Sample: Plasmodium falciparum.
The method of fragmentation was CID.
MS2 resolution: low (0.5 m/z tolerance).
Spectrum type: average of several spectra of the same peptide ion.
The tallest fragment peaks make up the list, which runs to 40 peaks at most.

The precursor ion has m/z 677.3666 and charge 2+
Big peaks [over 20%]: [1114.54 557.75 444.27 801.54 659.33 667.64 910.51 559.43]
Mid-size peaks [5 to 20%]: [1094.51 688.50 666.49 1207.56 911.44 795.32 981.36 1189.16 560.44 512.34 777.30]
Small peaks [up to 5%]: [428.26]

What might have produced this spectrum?
  Q(pyro)KPSEIEDAIIK: confident

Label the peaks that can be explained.
444.27: y4, 559.43: y5, 688.50: y6, 801.54: y7, 1114.54: y10, 557.75: y10++, 666.49: b6, 795.32: b7, 910.51: b8, 981.36: b9, 1094.51: b10, 1207.56: b11, 777.30: b7-H2O, 560.44: y5 isotope, 911.44: b8 isotope

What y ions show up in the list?
y4, y5, y6, y7 and y10.

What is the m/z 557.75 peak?
The identity of the m/z 557.75 peak is y10++: the last 10 residues (PSEIEDAIIK), charge 2+.

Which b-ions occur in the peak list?
b6, b7, b8, b9, b10 and b11.